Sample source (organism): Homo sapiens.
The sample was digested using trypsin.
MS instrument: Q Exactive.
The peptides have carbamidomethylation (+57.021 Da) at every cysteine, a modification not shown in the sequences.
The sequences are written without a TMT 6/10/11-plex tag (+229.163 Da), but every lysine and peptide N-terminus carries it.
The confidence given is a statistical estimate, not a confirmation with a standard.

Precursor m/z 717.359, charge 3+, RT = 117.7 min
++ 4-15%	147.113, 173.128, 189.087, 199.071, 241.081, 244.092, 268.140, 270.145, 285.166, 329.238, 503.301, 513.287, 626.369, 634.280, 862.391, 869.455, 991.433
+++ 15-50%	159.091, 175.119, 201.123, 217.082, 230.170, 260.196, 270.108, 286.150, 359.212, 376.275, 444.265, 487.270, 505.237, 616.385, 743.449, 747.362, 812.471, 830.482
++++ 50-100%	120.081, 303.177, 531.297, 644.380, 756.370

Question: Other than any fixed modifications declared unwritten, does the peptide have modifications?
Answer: The answer is no.

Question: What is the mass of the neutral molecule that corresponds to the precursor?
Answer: With 1.00728 as the proton mass, (m/z − 1.00728) × 3 = 2149.055 Da.

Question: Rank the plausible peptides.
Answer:
* VDSLVSLSEEDLESDQR	99%

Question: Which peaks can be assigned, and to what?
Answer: 173.128 is int(SL-CO), 175.119 is y1, 189.087 is int(SE-CO), 199.071 is int(SE-H2O), 201.123 is int(SL), 217.082 is int(SE), 230.170 is tag ion, 244.092 is int(DQ), 285.166 is y2-H2O, 286.150 is y2-NH3, 303.177 is y2, 329.238 is b1, 444.265 is b2, 503.301 is a3, 505.237 is y4, 513.287 is b3-H2O, 531.297 is b3, 616.385 is a4, 626.369 is b4-H2O, 634.280 is y5, 644.380 is b4, 743.449 is b5, 747.362 is y6, 812.471 is b6-H2O, 830.482 is b6, 862.391 is y7, 991.433 is y8

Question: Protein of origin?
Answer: A-kinase anchor protein 13 (AKAP13, Q12802), residues 1640 to 1656.

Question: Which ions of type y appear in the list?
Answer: y1, y2, y4, y5, y6, y7 and y8.